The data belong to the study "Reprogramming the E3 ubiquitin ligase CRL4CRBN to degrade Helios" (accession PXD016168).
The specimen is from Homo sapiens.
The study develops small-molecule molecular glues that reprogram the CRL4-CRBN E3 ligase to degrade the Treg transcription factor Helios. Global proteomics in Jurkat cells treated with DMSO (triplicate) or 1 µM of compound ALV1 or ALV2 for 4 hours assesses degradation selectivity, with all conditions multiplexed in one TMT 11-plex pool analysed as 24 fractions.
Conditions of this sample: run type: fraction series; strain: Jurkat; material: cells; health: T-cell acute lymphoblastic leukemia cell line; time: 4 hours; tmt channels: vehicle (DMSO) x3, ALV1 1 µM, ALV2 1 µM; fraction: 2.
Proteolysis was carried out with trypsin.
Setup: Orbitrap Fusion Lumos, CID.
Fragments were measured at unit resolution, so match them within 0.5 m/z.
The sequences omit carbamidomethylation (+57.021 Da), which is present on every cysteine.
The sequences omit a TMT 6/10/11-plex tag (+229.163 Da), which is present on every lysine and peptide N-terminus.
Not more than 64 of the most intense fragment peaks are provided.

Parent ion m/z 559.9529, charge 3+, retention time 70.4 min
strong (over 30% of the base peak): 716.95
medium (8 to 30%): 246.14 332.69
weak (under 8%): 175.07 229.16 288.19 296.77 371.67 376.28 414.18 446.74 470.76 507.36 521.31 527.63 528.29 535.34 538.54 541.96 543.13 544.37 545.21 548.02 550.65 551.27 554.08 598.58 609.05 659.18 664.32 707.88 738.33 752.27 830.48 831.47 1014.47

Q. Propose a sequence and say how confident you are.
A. RYDYLEFTDAR, 99%

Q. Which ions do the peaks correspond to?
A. y2 at 246.14, b3^2+ at 332.69, b6^2+ at 535.34, b9-18^2+ at 707.88, b9^2+ at 716.95, y6 at 738.33, y8 at 1014.47

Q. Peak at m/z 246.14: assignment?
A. The ion y2 gives the peak at m/z 246.14; it corresponds to the last 2 residues (AR), charge 1+.

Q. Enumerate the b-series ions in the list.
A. b3, b6 and b9.

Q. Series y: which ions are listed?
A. y2, y6 and y8.

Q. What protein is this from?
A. Zinc finger ZZ-type and EF-hand domain-containing protein 1 (ZZEF1, O43149), residues 1134 to 1144.